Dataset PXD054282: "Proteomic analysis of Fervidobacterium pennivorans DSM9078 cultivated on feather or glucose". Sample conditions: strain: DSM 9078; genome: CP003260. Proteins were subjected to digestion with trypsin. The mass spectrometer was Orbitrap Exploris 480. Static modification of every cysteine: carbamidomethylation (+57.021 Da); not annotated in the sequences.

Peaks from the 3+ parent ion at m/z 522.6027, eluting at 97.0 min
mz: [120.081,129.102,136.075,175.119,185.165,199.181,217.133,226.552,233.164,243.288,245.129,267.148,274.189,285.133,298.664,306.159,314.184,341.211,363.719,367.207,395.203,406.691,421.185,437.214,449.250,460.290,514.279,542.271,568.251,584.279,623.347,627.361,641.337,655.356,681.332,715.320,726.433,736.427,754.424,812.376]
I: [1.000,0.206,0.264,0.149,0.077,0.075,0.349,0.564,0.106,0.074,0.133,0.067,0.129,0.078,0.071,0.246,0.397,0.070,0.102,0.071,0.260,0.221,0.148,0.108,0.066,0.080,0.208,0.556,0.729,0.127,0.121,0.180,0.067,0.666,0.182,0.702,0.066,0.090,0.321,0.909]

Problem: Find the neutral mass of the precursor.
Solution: 1564.786 Da, the result of (m/z minus 1.00728) times 3.

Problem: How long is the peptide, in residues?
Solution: The peptide has 13 residues.

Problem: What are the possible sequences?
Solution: {"SGLHFIVPFFDRM": 0.99}

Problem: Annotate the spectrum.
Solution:
120.081,imm. F
217.133,internal-PF-28
245.129,internal-PF
285.133,internal-HF
306.159,y2
367.207,a4
395.203,b4
406.691,y6(2+)
421.185,y3
514.279,a5
542.271,b5
568.251,y4
627.361,a6
655.356,b6
715.320,y5
726.433,a7
754.424,b7
812.376,y6

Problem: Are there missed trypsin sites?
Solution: 1 missed, following R12.